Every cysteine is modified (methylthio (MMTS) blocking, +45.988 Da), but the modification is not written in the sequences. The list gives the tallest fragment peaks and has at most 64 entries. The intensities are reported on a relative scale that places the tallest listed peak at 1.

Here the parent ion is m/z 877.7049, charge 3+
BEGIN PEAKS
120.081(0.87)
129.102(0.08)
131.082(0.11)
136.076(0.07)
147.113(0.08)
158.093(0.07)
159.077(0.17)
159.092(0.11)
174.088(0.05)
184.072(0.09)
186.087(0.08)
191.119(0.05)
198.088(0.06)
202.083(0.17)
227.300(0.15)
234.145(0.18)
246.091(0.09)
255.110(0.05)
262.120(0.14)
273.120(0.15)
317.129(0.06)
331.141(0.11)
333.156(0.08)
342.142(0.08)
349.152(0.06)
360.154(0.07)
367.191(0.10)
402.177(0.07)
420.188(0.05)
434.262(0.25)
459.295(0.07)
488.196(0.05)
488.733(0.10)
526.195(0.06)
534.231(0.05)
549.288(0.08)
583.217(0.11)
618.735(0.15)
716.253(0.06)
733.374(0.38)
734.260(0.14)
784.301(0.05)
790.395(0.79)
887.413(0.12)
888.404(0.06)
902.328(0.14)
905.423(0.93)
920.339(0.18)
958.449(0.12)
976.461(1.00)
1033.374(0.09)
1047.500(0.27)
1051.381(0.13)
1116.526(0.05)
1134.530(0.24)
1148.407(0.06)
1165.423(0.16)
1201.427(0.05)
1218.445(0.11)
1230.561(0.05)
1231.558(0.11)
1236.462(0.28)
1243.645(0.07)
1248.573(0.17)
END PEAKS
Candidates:
* ASGGSSGDDWMNAFNSAAN(deam)GPSDSLSK (confident, 99%)
PTMs: deamidation on N19 | Molecular formula: C107H159N31O45S | Explained intensity: 90% | Backbone bonds with an ion: 19 of 26 | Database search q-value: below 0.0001
Explained peaks:
120.081: immonium F
129.102: y1-H2O
131.082: a2
147.113: y1
158.093: int NA-CO
159.077: b2
159.092: immonium W
174.088: int NS-CO
184.072: int NS-H2O
186.087: int NA
198.088: b3-H2O
202.083: int NS
234.145: y2
246.091: int MN
255.110: b4-H2O
262.120: int FN
273.120: b4
317.129: int MNA
331.141: int FNS-H2O
333.156: int NAF
342.142: b5-H2O
349.152: int FNS
360.154: b5
367.191: y7 2+
420.188: int AFNS
434.262: y4
488.733: y10 2+
549.288: y5
716.253: b9-H2O
733.374: y7
734.260: b9
790.395: y8
887.413: y9-H2O
888.404: y9-NH3
902.328: b10-H2O
905.423: y9
920.339: b10
958.449: y10-H2O
976.461: y10
1033.374: b11-H2O
1047.500: y11
1051.381: b11
1116.526: y12-H2O
1134.530: y12
1148.407: b12-NH3
1165.423: b12
1218.445: b13-H2O
1230.561: y13-H2O
1231.558: y13-NH3
1236.462: b13
1248.573: y13

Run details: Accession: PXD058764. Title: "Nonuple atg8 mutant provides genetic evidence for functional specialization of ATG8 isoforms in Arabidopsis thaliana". In terms of species, the sample is from Arabidopsis thaliana. Experimental condition: strain: Col-0; material: seedlings, 7-day-old; extract: streptavidin pull-down of biotinylated proteins, on-bead trypsin digest. The digestion used trypsin. Recorded with HCD fragmentation (instrument: Orbitrap Exploris 480).